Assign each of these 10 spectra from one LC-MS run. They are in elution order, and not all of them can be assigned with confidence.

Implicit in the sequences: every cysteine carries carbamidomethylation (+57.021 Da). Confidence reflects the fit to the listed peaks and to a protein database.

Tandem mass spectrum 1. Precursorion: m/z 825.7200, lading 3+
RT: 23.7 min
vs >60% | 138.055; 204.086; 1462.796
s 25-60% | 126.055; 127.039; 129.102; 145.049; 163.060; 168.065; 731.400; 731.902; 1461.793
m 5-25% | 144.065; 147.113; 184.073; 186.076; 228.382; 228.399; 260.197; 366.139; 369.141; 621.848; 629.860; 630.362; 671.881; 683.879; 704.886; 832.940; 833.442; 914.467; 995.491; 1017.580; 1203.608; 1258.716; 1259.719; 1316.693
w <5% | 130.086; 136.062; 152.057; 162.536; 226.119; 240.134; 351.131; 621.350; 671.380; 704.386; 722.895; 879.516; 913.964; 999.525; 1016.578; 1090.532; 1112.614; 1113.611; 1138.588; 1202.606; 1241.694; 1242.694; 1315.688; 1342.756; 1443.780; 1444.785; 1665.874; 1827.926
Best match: KN[Glycan:HexNAc2Hex5]HTYELLIK
ID confidence: 0.90
Other contenders: nothing close
Matched peaks: y1-H2O at 129.102; y1-NH3 at 130.086; HexNAc fragment oxonium at 138.055; HexNAc fragment oxonium at 144.065; y1 at 147.113; HexNAc-2H2O oxonium at 168.065; HexNAc-H2O oxonium at 186.076; HexNAc oxonium at 204.086; b2-NH3 at 226.119; y2 at 260.197; HexHexNAc oxonium at 366.139; Y0²⁺ at 629.860; Y0²⁺ 13C at 630.362; Y1²⁺ at 731.400; Y2²⁺ at 832.940; y7 at 879.516; Y3²⁺ at 913.964; b8 at 999.525; y8 at 1016.578; b9 at 1112.614; Y0 at 1258.716; Y0 13C at 1259.719; Y1 at 1461.793

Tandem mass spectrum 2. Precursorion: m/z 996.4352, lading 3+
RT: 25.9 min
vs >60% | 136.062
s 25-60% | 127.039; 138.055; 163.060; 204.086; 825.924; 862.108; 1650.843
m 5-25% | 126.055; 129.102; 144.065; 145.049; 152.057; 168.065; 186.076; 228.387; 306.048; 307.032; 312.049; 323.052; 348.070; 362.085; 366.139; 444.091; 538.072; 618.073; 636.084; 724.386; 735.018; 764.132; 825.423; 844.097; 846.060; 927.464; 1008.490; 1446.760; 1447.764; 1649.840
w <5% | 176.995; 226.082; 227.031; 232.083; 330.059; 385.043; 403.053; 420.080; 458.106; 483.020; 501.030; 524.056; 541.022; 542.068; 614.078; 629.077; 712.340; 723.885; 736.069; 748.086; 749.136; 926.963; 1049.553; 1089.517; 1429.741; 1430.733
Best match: none found

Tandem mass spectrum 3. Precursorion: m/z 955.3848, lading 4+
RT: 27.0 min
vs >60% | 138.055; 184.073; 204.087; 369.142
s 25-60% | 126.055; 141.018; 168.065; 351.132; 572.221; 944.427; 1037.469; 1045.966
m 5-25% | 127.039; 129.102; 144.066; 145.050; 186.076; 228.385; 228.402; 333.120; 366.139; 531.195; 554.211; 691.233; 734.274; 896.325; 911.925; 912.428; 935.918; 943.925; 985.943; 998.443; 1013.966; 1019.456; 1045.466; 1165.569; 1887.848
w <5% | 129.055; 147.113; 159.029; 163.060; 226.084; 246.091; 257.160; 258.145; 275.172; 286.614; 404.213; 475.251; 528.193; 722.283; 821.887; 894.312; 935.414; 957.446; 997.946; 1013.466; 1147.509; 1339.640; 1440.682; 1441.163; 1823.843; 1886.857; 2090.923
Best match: NMTEM[Oxidation]VKPCFSAAEQK plus an N-glycan near 1931 Da; its composition is open, taking the precursor as the M+1 isotope peak
ID confidence: 0.90
Other contenders: nothing close
Matched peaks: y1-H2O at 129.102; HexNAc fragment oxonium at 138.055; HexNAc fragment oxonium at 144.066; y1 at 147.113; HexNAc-2H2O oxonium at 168.065; HexNAc-H2O oxonium at 186.076; HexNAc oxonium at 204.087; b2 at 246.091; y2-H2O at 257.160; y2-NH3 at 258.145; y2 at 275.172; HexHexNAc oxonium at 366.139; y3 at 404.213; y4 at 475.251; Hex2HexNAc oxonium at 528.193; b6 at 722.283; Y0²⁺ at 943.925; Y0²⁺ 13C at 944.427; y9-H2O at 1019.456; y9 at 1037.469; Y1²⁺ at 1045.466; Y1²⁺ 13C at 1045.966; y10 at 1165.569; Y0 at 1886.857; Y0 13C at 1887.848

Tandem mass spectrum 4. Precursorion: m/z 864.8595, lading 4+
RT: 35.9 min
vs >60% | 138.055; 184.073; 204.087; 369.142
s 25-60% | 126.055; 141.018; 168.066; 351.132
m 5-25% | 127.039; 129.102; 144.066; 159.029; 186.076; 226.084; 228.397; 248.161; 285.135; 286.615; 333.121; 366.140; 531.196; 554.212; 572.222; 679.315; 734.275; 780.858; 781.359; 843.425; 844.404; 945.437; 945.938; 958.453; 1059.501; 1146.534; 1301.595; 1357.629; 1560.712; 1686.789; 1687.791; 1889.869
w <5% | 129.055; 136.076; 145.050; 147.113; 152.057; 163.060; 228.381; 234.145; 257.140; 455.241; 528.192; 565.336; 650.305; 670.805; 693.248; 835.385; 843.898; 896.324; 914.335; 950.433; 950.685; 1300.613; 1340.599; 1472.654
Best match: LTDPN[Glycan:HexNAc4Hex5Fuc1]STDYDFAVTK isolated at M+1
ID confidence: 0.90
Other contenders: nothing close
Matched peaks: y1-H2O at 129.102; immonium Y at 136.076; HexNAc fragment oxonium at 138.055; HexNAc fragment oxonium at 144.066; y1 at 147.113; HexNAc-2H2O oxonium at 168.066; HexNAc-H2O oxonium at 186.076; HexNAc oxonium at 204.087; y2 at 248.161; HexHexNAc oxonium at 366.140; Hex2HexNAc oxonium at 528.192; y5 at 565.336; y12-NH3²⁺ at 670.805; y12²⁺ at 679.315; y7 at 843.425; Y0²⁺ at 843.898; Y0²⁺ 13C at 844.404; Y1²⁺ at 945.437; Y1²⁺ 13C at 945.938; y8 at 958.453; y9 at 1059.501; y10 at 1146.534; y12-NH3 at 1340.599; y12 at 1357.629; y13 at 1472.654; Y0 at 1686.789; Y0 13C at 1687.791; Y1 at 1889.869

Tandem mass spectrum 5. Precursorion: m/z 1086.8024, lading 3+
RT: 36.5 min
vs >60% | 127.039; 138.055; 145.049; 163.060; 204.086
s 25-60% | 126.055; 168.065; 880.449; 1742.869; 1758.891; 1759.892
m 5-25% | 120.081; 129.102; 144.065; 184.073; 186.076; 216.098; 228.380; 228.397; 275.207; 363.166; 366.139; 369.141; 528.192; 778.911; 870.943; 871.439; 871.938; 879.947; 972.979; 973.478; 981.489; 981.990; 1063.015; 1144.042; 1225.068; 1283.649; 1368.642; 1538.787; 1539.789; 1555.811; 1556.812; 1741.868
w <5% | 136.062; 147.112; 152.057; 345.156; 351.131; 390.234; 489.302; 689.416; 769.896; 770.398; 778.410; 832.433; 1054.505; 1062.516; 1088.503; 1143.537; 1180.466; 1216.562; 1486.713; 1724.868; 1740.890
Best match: QSFIGGNYSLVDKK carrying about 1703 Da of N-glycan of unsettled composition
ID confidence: 0.90
Other contenders: nothing close
Matched peaks: immonium F at 120.081; y1-H2O at 129.102; HexNAc fragment oxonium at 138.055; HexNAc fragment oxonium at 144.065; y1 at 147.112; HexNAc-2H2O oxonium at 168.065; HexNAc-H2O oxonium at 186.076; HexNAc oxonium at 204.086; b2 at 216.098; y2 at 275.207; b3-H2O at 345.156; b3 at 363.166; HexHexNAc oxonium at 366.139; y3 at 390.234; y4 at 489.302; Hex2HexNAc oxonium at 528.192; y6 at 689.416; Y0²⁺ at 778.410; Y0²⁺ 13C at 778.911; Y1²⁺ at 879.947; Y1²⁺ 13C at 880.449; Y2²⁺ at 981.489; Y2²⁺ 13C at 981.990; Y3²⁺ at 1062.516; Y4²⁺ at 1143.537; Y4²⁺ 13C at 1144.042; Y0 at 1555.811; Y0 13C at 1556.812; Y1 at 1758.891; Y1 13C at 1759.892

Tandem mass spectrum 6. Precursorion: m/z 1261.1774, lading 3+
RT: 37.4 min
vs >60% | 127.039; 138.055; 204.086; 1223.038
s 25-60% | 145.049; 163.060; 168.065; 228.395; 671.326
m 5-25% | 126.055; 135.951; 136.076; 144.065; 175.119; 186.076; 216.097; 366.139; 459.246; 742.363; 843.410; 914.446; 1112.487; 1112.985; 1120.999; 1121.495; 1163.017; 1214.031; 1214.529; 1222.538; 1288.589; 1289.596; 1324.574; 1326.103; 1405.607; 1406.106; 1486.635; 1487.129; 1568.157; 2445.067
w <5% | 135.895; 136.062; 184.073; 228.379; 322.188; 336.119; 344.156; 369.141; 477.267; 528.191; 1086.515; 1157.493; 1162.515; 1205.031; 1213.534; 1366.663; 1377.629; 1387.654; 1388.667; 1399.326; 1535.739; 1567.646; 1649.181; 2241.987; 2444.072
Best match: YGDETSEQFVGN[Glycan:HexNAc2Hex7]ATAPDHFR
ID confidence: 0.90
Other contenders: nothing close
Matched peaks: immonium Y at 136.076; HexNAc fragment oxonium at 138.055; HexNAc fragment oxonium at 144.065; HexNAc-2H2O oxonium at 168.065; y1 at 175.119; HexNAc-H2O oxonium at 186.076; HexNAc oxonium at 204.086; y2 at 322.188; b3 at 336.119; internal GNAT at 344.156; HexHexNAc oxonium at 366.139; y3 at 459.246; Hex2HexNAc oxonium at 528.191; y5 at 671.326; y6 at 742.363; y7 at 843.410; y8 at 914.446; Y0²⁺ at 1120.999; Y1²⁺ at 1222.538; Y1 at 2444.072

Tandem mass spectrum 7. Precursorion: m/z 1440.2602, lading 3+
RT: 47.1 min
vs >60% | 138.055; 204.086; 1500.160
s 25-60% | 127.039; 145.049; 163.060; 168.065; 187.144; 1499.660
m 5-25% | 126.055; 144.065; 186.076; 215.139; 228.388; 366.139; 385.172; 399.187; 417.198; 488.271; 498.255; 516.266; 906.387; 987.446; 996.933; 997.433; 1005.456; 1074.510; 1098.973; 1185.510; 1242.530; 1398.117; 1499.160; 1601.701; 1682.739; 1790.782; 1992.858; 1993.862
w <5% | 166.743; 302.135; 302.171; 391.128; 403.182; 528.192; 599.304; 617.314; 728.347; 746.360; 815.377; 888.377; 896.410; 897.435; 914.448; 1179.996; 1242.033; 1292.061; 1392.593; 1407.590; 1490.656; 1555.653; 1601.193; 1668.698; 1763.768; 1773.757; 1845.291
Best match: unidentified

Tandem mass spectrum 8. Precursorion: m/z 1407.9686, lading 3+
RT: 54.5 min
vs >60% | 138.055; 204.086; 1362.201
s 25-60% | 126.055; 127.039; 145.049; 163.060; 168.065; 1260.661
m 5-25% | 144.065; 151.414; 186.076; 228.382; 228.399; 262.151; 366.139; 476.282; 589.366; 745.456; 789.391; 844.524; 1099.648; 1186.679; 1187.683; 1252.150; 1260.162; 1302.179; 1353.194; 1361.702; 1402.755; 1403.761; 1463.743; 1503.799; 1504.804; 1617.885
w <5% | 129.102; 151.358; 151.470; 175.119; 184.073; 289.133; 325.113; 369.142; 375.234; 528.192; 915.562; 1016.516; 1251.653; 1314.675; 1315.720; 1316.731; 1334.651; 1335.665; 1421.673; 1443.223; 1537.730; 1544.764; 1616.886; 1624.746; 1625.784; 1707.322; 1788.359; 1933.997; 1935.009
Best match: CKSATQLN[Glycan:HexNAc2Hex8]LTSESPSAVGVLTLSR
ID confidence: 0.90
Other contenders: nothing close
Matched peaks: HexNAc fragment oxonium at 138.055; HexNAc fragment oxonium at 144.065; HexNAc-2H2O oxonium at 168.065; y1 at 175.119; HexNAc-H2O oxonium at 186.076; HexNAc oxonium at 204.086; y2 at 262.151; b2 at 289.133; HexHexNAc oxonium at 366.139; y3 at 375.234; y4 at 476.282; Hex2HexNAc oxonium at 528.192; y5 at 589.366; y7 at 745.456; b7 at 789.391; y8 at 844.524; y9 at 915.562; b9 at 1016.516; y11 at 1099.648; y12 at 1186.679; y12 13C at 1187.683; Y0²⁺ at 1260.162; y13 at 1315.720; y13 13C at 1316.731; Y1²⁺ at 1361.702; Y1²⁺ 13C at 1362.201; y14 at 1402.755; y14 13C at 1403.761; y15 at 1503.799; y15 13C at 1504.804; y16 at 1616.886; y16 13C at 1617.885

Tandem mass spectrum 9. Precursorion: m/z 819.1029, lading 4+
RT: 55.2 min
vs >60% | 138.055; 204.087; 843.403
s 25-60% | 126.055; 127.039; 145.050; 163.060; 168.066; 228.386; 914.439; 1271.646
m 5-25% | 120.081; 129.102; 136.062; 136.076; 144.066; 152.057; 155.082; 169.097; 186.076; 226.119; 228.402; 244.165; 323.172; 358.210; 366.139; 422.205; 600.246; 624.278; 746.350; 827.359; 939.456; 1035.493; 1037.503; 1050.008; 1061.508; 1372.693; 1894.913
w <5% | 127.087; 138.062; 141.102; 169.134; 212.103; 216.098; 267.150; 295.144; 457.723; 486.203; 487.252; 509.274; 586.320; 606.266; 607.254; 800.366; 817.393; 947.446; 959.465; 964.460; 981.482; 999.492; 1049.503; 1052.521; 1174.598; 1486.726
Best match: FFN[Glycan:HexNAc2Hex6]NTPLFAPCVENPK
ID confidence: 0.90
Other contenders: nothing close
Matched peaks: immonium F at 120.081; y1-H2O at 129.102; HexNAc fragment oxonium at 138.055; internal AP-CO at 141.102; HexNAc fragment oxonium at 144.066; HexNAc-2H2O oxonium at 168.066; internal AP at 169.097; HexNAc-H2O oxonium at 186.076; HexNAc oxonium at 204.087; internal NP at 212.103; internal NT at 216.098; y2 at 244.165; a2 at 267.150; b2 at 295.144; y3 at 358.210; HexHexNAc oxonium at 366.139; y7²⁺ at 422.205; y8²⁺ at 457.723; internal PCVE at 486.203; y4 at 487.252; y5 at 586.320; internal PCVEN at 600.246; b5-H2O at 606.266; b5-NH3 at 607.254; b5 at 624.278; y6 at 746.350; b7-NH3 at 817.393; y7 at 843.403; y8 at 914.439; b8-NH3 at 964.460; b8 at 981.482; b9-NH3 at 1035.493; Y1²⁺ at 1049.503; Y1²⁺ 13C at 1050.008; b9 at 1052.521; y9 at 1061.508; y10 at 1174.598; y11 at 1271.646; y12 at 1372.693; y13 at 1486.726; Y0 at 1894.913

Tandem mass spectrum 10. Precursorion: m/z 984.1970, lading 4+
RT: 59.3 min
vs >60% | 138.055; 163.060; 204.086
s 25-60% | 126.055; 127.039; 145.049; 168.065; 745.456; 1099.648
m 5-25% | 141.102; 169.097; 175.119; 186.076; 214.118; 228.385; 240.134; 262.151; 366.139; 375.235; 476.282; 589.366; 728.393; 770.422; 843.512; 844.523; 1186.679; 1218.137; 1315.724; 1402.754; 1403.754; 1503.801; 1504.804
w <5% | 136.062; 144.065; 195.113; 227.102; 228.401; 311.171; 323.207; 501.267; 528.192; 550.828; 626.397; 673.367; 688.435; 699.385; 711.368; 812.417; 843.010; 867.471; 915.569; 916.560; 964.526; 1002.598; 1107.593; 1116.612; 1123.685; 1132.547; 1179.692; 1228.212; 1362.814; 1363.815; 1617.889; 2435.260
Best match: unidentified

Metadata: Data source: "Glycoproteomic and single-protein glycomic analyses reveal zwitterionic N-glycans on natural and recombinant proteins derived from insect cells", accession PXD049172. The study's record names Spodoptera frugiperda and Trichoplusia ni. Qualitative glycoproteomic survey of the native N-glycoproteome of insect cell lines used for recombinant protein production, looking for non-human glycan features such as phosphorylcholine and glucuronic acid. Whole-cell tryptic digests were enriched for glycopeptides by ion-pairing HILIC, and individual fractions were analysed by LC-MS/MS. These runs are fractions of a single pooled Sf9 sample. Sample conditions: strain: Sf9; material: whole cell lysate; medium: IPL-41 medium without additives; time: 4 days; extract: tryptic glycopeptides, IP-HILIC enriched; fraction: IP-HILIC fraction 35. The proteins had been digested by trypsin. Run on Orbitrap Exploris 480.